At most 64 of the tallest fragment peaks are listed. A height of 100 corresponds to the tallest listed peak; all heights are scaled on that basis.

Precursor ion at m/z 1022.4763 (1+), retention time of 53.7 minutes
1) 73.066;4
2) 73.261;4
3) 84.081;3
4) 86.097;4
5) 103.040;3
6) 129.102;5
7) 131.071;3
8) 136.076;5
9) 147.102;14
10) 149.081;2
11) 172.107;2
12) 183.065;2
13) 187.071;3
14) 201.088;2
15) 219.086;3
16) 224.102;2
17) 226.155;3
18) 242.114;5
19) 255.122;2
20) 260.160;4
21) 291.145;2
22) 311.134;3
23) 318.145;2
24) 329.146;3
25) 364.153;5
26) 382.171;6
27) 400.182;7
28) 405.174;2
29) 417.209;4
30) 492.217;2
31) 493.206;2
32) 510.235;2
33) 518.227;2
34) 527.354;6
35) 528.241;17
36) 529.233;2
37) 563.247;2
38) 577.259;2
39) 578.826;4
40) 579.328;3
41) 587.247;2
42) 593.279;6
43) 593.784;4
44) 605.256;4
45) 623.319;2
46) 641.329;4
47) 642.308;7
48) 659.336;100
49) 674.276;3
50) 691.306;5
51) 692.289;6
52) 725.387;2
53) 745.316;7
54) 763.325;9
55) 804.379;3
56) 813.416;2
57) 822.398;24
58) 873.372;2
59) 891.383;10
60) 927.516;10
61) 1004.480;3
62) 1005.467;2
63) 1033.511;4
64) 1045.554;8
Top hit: AEYPGSSAQL
Chance of being right: 0.99
Chemical formula: C44H67N11O17
Precursor mass error: -2.6 ppm
Share of listed intensity explained: 63%
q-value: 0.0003
Source protein: HEAT repeat-containing protein 1 (HEATR1, Q9H583)
Stretches of unproven order: A1-E2, P4-G5
What each peak is: 659.336 = y_7 | 822.398 = y_8 | 528.241 = PGSSAQ internal | 891.383 = b_9 | 763.325 = b_8 | 745.316 = b_8-H2O | 400.182 = PGSSA internal | 642.308 = y_7-NH3 | 692.289 = b_7 | 242.114 = PGS internal | 364.153 = b_3 | 136.076 = immonium Y | 605.256 = b_6 | 641.329 = y_7-H2O | 86.097 = immonium L/I | 260.160 = y_2 | 329.146 = PGSS internal | 674.276 = b_7-H2O | 405.174 = YPGS internal | 224.102 = PGS-H2O internal | 873.372 = b_9-H2O | 201.088 = b_2 | 518.227 = b_5 | 587.247 = b_6-H2O | 318.145 = YPG internal | 577.259 = a_6

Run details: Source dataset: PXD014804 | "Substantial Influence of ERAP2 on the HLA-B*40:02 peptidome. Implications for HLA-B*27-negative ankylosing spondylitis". This one is from Homo sapiens. Recorded for this sample: strain: HMy2.C1R transfected with HLA-B*40:02; material: B lymphoblastoid cells; extract: HLA class I-bound peptides (W6/32 immunoaffinity, acid elution). The peptides were not produced by a protease digestion step. Precursors were fragmented using HCD; instrument: Q Exactive.